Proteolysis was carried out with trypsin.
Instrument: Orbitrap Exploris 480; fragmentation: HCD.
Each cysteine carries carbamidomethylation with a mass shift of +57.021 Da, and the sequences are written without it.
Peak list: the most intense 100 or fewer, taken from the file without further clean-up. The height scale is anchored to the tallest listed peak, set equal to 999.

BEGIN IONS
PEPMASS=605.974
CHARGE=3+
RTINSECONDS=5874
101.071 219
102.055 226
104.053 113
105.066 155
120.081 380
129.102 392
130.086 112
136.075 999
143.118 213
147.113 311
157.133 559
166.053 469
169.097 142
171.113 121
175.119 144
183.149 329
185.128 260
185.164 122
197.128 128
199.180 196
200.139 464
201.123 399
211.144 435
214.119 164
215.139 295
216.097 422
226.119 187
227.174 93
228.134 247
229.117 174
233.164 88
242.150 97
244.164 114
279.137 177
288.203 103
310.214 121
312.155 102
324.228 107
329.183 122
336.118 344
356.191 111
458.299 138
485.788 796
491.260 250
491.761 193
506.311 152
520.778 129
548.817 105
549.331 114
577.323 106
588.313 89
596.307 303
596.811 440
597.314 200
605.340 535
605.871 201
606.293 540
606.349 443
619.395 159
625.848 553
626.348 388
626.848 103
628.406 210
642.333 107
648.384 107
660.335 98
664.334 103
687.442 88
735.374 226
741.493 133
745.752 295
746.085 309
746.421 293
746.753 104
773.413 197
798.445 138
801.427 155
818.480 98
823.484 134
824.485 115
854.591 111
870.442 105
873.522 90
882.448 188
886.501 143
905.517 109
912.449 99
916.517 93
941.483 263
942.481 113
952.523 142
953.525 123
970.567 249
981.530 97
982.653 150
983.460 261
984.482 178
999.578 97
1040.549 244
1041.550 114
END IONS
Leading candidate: DGYMVPLVADIHFNPK
Confidence: 0.99
Next best: none in contention
Modifications: none; Calculated monoisotopic mass: 1814.9025 Da; Share of listed intensity explained: 23%; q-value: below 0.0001; From protein: 4-hydroxy-3-methylbut-2-en-1-yl diphosphate synthase (flavodoxin) (ispG, A0A6N2WAY4); Protein positions: 81-96; Neutral mass: 1814.900 Da; Residues the ladder does not order: D1-Y3, M4-V5, D10-I11, H12-N14
Peaks accounted for: 104.053 (Imm-M), 120.081 (Imm-F), 129.102 (y1-H2O), 130.086 (y1-NH3), 136.075 (Imm-Y), 147.113 (y1), 244.164 (y2), 310.214 (internal VPL), 336.118 (b3), 520.778 (y9++), 577.323 (y10++), 625.848 (y11++), 626.348 (y11++ 13C), 626.848 (y11++ 13C2), 642.333 (y5), 870.442 (y7), 941.483 (y8), 942.481 (y8 13C), 1040.549 (y9), 1041.550 (y9 13C)